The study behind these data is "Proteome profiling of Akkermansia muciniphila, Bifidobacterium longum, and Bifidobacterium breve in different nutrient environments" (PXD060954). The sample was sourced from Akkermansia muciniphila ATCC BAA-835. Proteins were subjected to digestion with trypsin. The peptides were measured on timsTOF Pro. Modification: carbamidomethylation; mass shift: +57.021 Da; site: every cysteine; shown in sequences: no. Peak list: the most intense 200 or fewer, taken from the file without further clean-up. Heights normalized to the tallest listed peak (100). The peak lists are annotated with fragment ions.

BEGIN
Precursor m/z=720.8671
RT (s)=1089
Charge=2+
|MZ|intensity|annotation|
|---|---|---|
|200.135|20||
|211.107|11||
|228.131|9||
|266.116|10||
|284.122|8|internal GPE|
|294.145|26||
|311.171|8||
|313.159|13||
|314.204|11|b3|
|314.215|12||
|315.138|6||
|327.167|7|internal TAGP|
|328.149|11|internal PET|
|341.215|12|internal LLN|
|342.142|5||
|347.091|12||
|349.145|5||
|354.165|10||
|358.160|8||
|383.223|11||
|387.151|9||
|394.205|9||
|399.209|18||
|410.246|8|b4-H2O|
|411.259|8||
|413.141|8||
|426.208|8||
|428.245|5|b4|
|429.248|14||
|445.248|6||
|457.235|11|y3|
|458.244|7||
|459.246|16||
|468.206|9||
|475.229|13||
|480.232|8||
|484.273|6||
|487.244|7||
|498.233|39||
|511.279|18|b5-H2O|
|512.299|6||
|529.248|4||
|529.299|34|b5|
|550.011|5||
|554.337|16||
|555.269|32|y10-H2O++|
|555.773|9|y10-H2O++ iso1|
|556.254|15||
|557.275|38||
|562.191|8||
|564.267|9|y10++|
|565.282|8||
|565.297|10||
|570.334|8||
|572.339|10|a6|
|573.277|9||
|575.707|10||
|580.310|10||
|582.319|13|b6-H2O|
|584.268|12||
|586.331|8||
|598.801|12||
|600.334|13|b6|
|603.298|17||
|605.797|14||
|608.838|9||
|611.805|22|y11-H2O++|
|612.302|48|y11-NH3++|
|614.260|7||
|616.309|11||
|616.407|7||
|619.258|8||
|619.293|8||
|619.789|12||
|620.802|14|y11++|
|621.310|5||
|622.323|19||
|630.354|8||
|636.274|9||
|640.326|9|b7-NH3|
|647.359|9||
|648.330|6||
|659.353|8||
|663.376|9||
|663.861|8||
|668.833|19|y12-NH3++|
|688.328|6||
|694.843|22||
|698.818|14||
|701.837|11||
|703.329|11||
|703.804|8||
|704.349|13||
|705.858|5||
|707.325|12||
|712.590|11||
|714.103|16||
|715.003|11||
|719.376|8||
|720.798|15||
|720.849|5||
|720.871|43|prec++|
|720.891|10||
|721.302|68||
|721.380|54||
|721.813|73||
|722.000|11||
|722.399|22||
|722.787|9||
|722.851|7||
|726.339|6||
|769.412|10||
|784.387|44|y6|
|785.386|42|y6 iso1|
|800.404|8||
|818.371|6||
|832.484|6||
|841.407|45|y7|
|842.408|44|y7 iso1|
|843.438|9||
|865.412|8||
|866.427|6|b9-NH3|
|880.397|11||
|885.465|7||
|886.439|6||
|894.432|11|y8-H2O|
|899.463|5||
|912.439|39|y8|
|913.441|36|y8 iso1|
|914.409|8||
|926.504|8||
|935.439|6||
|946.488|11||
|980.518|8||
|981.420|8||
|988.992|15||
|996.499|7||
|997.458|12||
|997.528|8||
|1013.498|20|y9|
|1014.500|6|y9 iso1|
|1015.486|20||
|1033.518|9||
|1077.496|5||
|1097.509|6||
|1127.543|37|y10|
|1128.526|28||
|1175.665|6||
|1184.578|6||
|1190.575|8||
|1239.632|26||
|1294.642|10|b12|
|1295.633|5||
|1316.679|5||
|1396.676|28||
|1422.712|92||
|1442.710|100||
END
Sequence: SLLNTAGPETFYK
Reliability: very strong
Runners-up: none in contention
Mods: none | Intensity explained: 30% | Bond coverage: 8 of 12 | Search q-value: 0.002 | From protein: Glycosyl transferase family 8 (Amuc_0753, B2UQ54) | Organism: Akkermansia muciniphila | Neutral mass: 1439.720 Da | Peptide ends: one end was not made by the enzyme